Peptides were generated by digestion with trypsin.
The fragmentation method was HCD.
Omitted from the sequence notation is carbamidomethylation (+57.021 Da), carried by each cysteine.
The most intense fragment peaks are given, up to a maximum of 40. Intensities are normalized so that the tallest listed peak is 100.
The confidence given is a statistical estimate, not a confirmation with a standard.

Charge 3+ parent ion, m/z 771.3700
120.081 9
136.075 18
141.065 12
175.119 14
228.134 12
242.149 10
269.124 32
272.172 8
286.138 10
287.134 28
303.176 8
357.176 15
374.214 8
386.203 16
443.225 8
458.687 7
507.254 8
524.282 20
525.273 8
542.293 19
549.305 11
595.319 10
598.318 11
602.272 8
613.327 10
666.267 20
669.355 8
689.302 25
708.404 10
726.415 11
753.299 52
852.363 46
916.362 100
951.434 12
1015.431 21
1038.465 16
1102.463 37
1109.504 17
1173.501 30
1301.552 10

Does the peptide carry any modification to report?
Yes, this peptide carries deamidation on Q21.

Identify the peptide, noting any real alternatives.
GTQVGVALGDLQASVYSCMAQ(+0.98)R
Match probability: 0.99

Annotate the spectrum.
136.075: Y immonium; 141.065: b2-H2O+; 175.119: y1+; 228.134: int QV; 242.149: int LQ; 269.124: b3-H2O+; 286.138: int LGD; 287.134: b3+; 357.176: int DLQ; 386.203: b4+; 443.225: b5+; 458.687: y7++; 524.282: b6-H2O+; 525.273: b6-NH3+; 542.293: b6+; 595.319: b7-H2O+; 613.327: b7+; 666.267: y5+; 708.404: b8-H2O+; 726.415: b8+; 753.299: y6+; 916.362: y7+; 1015.431: y8+; 1102.463: y9+; 1173.501: y10+; 1301.552: y11+

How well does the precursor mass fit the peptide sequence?
Expected m/z 771.3718; deviation -2.4 ppm.

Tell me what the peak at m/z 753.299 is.
Identity of m/z 753.299: y6+ - the last 6 residues (SCMAQR), charge 1+.

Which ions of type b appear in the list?
b3, b4, b5, b6, b7 and b8.

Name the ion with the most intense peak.
Ion y7+ is the peak at m/z 916.362: the last 7 residues (YSCMAQR), charge 1+.